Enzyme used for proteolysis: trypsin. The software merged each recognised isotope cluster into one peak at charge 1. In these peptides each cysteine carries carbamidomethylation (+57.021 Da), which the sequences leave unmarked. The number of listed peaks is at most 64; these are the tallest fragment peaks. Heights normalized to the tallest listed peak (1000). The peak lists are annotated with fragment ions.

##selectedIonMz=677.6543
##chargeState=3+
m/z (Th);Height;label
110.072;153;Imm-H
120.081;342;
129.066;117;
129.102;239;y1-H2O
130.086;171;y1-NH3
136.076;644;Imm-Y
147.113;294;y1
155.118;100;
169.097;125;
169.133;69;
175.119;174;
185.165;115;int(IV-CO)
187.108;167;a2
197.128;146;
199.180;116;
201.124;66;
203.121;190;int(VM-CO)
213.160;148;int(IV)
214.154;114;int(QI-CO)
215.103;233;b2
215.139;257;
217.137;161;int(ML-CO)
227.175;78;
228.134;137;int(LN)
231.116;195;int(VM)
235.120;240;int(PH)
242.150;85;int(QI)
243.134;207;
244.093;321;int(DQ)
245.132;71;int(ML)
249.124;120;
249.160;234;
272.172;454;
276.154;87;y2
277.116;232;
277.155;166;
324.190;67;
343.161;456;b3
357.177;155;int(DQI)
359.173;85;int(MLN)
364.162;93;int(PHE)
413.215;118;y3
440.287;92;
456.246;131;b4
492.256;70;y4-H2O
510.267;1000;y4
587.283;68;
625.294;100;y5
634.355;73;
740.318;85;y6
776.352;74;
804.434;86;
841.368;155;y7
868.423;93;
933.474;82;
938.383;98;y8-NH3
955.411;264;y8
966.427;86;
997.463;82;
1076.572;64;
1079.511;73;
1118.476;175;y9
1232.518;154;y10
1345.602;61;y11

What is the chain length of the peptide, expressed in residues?
The peptide has 17 residues.

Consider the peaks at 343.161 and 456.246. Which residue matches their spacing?
With a residue mass of 113.084, leucine or isoleucine (L/I) matches the gap of 113.085.

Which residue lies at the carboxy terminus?
Lysine, written K.

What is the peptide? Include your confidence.
VDQIVMLNYNTDDPHEK (confidence 99%)

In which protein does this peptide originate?
RING-type E3 ubiquitin transferase (LOC118268559, A0A9R0D421, Spodoptera frugiperda), residues 264 to 280.

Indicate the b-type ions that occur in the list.
b2, b3 and b4.

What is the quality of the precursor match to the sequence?
The m/z should be 677.6544 in theory, so the error is -0.2 ppm.

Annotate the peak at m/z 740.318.
m/z 740.318 corresponds to y6, i.e. the last 6 residues (DDPHEK), charge 1+.